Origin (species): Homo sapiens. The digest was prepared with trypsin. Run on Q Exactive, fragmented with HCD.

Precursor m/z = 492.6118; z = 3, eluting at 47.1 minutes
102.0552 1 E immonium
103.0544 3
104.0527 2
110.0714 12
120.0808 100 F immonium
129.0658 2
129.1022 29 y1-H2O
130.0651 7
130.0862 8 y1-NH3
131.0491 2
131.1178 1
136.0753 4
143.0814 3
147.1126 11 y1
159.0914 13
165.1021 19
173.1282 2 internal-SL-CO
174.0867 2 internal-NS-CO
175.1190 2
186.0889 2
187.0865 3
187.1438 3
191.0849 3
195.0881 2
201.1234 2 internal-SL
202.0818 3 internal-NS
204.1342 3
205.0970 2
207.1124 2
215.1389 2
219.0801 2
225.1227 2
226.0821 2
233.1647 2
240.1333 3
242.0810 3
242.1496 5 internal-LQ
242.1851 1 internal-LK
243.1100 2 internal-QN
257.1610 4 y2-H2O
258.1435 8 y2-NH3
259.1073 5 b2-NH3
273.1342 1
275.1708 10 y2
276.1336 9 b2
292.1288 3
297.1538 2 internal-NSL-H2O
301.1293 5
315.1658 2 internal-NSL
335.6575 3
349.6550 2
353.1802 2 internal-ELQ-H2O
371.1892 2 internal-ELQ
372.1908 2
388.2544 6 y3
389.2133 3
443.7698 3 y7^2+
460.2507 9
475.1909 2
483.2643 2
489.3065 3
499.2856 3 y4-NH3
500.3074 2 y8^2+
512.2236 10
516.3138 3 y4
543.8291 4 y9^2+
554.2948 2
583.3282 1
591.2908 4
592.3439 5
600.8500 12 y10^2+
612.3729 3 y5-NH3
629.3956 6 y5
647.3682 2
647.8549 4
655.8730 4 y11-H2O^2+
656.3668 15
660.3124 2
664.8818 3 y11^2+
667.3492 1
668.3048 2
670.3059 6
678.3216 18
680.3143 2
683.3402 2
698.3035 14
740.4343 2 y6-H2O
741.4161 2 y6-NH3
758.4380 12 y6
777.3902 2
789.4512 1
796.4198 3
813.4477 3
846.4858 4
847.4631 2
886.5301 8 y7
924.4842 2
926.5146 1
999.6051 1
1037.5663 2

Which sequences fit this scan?
FQNSLKELQLQK
Confidence: 0.99

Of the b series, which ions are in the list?
b2.

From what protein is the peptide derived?
Desmoplakin (DSP, P15924), residues 1559 to 1570.

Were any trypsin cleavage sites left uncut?
n = 1; after K6.